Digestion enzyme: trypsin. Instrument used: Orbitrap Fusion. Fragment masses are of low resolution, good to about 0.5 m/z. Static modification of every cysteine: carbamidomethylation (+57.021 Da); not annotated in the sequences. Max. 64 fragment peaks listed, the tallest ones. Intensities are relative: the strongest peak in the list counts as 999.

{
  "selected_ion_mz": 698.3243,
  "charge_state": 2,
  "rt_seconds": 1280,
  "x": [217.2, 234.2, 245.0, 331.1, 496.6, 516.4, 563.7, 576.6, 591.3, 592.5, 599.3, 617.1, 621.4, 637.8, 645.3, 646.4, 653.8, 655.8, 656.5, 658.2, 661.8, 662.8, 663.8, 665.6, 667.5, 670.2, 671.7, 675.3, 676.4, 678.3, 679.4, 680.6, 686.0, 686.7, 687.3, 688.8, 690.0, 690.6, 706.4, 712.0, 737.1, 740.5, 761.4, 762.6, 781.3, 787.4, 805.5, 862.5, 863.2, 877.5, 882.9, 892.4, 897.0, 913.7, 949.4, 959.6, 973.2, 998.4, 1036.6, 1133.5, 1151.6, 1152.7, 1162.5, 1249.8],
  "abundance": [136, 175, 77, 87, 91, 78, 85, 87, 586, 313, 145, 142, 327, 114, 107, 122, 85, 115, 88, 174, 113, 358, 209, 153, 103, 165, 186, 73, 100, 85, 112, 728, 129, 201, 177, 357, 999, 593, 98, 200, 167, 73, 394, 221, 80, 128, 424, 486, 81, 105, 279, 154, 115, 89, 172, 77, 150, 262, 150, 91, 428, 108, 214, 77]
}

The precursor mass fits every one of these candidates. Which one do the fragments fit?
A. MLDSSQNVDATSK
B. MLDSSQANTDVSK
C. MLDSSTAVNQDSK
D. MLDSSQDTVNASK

MLDSSTAVNQDSK, listed as C. Matched ions (b and y): 10 for A, 10 for B, 14 for C and 10 for D.

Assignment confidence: high
Ion assignments: 591.3 y5, 862.5 y8, 1151.6 y11, 805.5 b8, 761.4 y7, 688.8 precursor-H2O^2, 762.6 y7 13C, 1162.5 b11, 234.2 y2, 949.4 y9, 1036.6 y10, 217.2 a2 or y2-NH3, 787.4 b8-H2O, 1152.7 y11 13C, 706.4 b7, 576.6 y11^2, 516.4 b5-H2O, 245.0 b2, 1249.8 b12